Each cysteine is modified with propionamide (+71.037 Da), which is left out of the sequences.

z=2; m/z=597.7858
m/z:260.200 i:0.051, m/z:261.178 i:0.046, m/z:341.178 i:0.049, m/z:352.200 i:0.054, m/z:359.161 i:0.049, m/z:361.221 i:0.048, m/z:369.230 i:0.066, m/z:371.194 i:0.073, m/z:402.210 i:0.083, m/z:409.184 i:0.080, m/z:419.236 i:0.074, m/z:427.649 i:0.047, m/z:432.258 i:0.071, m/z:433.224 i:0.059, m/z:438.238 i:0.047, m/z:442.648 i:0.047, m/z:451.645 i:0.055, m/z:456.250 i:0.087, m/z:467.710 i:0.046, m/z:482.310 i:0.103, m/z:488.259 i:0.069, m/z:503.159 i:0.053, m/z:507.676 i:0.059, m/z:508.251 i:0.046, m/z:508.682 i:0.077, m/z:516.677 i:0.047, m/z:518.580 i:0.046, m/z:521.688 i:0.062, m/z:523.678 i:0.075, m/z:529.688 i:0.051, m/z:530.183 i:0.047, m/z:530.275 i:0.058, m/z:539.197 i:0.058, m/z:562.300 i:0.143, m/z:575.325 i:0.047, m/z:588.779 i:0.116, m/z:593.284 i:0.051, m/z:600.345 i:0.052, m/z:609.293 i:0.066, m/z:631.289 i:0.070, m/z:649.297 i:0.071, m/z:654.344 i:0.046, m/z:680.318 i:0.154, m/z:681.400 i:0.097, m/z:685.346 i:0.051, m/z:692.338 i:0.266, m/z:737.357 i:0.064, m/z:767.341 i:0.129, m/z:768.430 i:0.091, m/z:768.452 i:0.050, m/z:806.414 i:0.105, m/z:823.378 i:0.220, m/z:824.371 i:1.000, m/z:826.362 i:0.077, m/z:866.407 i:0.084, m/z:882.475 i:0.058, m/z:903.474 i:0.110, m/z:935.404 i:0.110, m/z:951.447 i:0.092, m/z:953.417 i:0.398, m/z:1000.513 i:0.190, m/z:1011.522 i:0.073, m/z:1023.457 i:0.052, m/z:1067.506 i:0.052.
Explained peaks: 824.371: y7 | 953.417: y8 | 680.318: y5 | 767.341: y6 | 588.779: precursor-H2O++ | 935.404: y8-H2O | 402.210: y3-NH3 | 419.236: y3 | 371.194: b4 | 593.284: y4
Proposed peptide: GALEGSSCPFR
Confidence: firm, 99%
Modified residues: only the fixed ones; Theoretical neutral mass: 1193.5499 Da; Intensity explained: 35%; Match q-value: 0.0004; Protein: Heme oxygenase 2 (HMOX2, P30519); Residues: 275-285; Measured neutral mass: 1193.557 Da; Residues whose order the peaks leave open: G1-L3, P9-R11

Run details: Taxon: Homo sapiens. Sample details: material: cerebral cortex; clinical group: Alzheimer disease; extract: sarkosyl-insoluble fraction. Peptides were generated by digestion with trypsin. Note that the instrument was timsTOF Pro.